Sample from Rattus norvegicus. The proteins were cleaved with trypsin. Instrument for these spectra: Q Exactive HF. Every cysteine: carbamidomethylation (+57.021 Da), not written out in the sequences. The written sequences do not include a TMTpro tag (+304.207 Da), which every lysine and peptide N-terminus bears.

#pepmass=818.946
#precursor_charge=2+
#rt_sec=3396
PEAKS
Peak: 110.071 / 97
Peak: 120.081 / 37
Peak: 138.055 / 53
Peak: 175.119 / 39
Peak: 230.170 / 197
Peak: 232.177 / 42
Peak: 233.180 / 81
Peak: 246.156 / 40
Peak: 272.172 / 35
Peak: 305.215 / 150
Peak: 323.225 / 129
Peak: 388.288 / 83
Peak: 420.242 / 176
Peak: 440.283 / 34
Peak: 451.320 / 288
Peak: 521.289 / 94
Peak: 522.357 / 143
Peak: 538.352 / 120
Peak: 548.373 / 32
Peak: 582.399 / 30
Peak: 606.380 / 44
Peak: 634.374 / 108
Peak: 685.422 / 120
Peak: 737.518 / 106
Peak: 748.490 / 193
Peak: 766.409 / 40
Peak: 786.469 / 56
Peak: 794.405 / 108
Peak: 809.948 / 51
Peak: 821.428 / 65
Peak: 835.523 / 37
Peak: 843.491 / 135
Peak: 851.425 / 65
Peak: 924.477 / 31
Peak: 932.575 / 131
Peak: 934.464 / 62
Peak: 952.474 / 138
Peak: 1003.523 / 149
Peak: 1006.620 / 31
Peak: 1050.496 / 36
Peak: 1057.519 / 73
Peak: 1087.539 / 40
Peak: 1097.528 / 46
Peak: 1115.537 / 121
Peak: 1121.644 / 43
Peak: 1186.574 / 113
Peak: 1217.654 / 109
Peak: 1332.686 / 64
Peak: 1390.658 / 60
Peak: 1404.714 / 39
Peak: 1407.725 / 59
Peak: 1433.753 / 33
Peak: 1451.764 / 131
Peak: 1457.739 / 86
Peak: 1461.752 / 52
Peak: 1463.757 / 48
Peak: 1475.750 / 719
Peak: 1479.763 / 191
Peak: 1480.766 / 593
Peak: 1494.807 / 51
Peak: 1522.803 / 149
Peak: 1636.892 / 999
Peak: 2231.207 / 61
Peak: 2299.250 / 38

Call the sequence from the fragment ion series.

Precursor: m/z 818.946; charge: 2+; neutral mass: 1635.877 Da.

Take water plus a proton (19.018) as the start and read the y series from the C-terminus:
y1 451.320: +432.302 = K(+304.21)
y2 522.357: +71.037 = A
y3 685.422: +163.065 = Y
y4 786.469: +101.047 = T
y5 843.491: +57.022 = G
y6 1003.523: +160.032 = C(+57.02)
y8 1217.654: +214.131 = a gap that could be L/I + T
Step from the final y ion to the whole peptide (MH+): 419.23 = D with the terminal +304.21

Reading the b ions from the N-terminus, with a proton (1.007) as the start:
b1 420.242: +419.235 = D with the terminal +304.21
b2 521.289: +101.047 = T
b3 634.374: +113.085 = L/I
b4 794.405: +160.031 = C(+57.02)
b5 851.425: +57.020 = G
b6 952.474: +101.049 = T
b7 1115.537: +163.063 = Y
b8 1186.574: +71.037 = A
From the end of the b ladder to the whole peptide (MH+, less water): 432.30 = K(+304.21)

Match: DTLCGTYAK, calculated mass 1635.879 Da. Note that the steps do not separate L from I.

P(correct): 99%
Fragment assignments: 1636.892 = precursor | 451.320 = y1 | 420.242 = b1 | 305.215 = whole tag | 1003.523 = y6 | 522.357 = y2 | 952.474 = b6 | 843.491 = y5 | 1115.537 = b7 | 685.422 = y3 | 1186.574 = b8 | 1217.654 = y8 | 794.405 = b4 | 634.374 = b3 | 521.289 = b2 | 851.425 = b5 | 934.464 = b6-H2O | 786.469 = y4 | 809.948 = precursor-H2O^2+ | 1097.528 = b7-H2O | 606.380 = a3 | 1087.539 = a7 | 766.409 = a4 | 924.477 = a6